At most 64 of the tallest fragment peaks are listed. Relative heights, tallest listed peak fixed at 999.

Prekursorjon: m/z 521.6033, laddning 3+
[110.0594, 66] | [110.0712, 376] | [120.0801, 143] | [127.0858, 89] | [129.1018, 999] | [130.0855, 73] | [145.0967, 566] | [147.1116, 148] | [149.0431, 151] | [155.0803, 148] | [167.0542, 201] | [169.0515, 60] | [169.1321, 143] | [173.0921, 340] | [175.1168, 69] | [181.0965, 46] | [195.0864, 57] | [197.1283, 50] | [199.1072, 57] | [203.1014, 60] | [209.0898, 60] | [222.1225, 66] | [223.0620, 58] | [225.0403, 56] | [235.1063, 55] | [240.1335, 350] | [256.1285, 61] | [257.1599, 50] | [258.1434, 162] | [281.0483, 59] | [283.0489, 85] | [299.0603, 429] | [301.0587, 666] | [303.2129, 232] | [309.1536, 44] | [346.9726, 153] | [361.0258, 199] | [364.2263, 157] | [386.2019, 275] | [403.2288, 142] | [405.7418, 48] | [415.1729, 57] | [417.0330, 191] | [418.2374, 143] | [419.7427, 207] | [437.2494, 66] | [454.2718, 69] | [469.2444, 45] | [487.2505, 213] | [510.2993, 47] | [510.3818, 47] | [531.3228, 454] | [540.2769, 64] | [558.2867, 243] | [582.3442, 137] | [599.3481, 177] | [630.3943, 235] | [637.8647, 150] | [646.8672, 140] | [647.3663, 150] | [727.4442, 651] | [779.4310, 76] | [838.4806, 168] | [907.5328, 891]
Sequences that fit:
#1 ATEKQPT(ph)PVLDRK: firm, 99%
Molecular formula: C64H112N19O24P; Monoisotopic mass: 1561.7865 Da; Precursor error: +1.0 ppm; Explained intensity: 60%; Bonds covered: 8 of 12; Observed mass: 1561.788 Da
Ion assignments: 129.1018 is y(1)-H2O, 130.0855 is y(1)-NH3, 145.0967 is a(2), 147.1116 is y(1), 155.0803 is b(2)-H2O, 169.1321 is int(PV-CO), 173.0921 is b(2), 197.1283 is int(PV), 240.1335 is int(EK-H2O), 257.1599 is y(4)-H2O^2, 258.1434 is int(EK), 303.2129 is y(2), 364.2263 is y(6)^2, 386.2019 is int(EKQ), 405.7418 is y(7)-H3PO4^2, 418.2374 is y(3), 454.2718 is y(8)-H3PO4^2, 487.2505 is int(TEKQ), 531.3228 is y(4), 540.2769 is b(5)-H2O, 558.2867 is b(5), 582.3442 is y(10)-H3PO4^2, 630.3943 is y(5), 646.8672 is y(11)-H3PO4^2, 647.3663 is y(11)-H3PO4^2 13C, 727.4442 is y(6), 907.5328 is y(8)-H3PO4

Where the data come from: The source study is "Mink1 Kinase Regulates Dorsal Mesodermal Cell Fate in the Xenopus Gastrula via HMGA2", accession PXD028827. The sample material stems from Xenopus tropicalis. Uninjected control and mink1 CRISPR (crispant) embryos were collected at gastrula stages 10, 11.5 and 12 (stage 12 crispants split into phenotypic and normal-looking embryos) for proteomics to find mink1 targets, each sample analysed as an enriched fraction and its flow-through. Conditions of this sample: material: whole embryo lysate, soluble fraction; genotype: wild type; treatment: uninjected control; time: stage 12. Instrument used: LTQ Orbitrap Elite.